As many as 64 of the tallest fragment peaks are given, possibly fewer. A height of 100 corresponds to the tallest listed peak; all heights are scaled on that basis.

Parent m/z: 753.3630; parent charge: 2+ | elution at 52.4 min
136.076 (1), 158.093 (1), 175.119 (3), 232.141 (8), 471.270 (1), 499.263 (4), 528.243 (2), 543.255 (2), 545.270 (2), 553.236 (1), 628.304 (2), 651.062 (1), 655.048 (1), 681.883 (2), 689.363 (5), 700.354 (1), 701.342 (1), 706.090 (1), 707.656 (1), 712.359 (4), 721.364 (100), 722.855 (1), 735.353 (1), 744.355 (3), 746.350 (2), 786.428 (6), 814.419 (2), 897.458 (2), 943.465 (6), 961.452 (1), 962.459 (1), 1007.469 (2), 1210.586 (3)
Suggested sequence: [Formyl]-LSNRPAFM[Oxidation]PSEGR - outside chance, 35%
Assigned peaks: 721.364: precursor-CH4SO++, 232.141: y2, 786.428: a7, 943.465: y9-CH4SO, 499.263: b4, 744.355: precursor-H2O++, 175.119: y1, 1210.586: b11-CH4SO, 545.270: y5, 814.419: b7, 1007.469: y9, 628.304: y6-CH4SO, 897.458: b8-CH4SO, 528.243: y5-NH3, 962.459: b8 13C, 158.093: y1-NH3, 471.270: a4, 961.452: b8

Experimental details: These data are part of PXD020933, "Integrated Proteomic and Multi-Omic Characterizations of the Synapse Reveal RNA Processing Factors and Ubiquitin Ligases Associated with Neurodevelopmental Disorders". The study's record names Homo sapiens and Mus musculus. The study maps the composition of the excitatory synapse by proteomics of postsynaptic density (PSD) preparations from human iPSC-derived induced neurons and third-trimester fetal human cortex. It also maps the interactors of the neurodevelopmental disorder proteins CUL3 and DDX3X by immunoprecipitation from adult mouse cortex, with IgG as control. Sample conditions: material: cortex; genotype: wild type; treatment: immunoprecipitation with anti-CUL3; time: adult; extract: immunoprecipitate. Digestion protease: trypsin. Note that the data were acquired on Q Exactive with HCD fragmentation.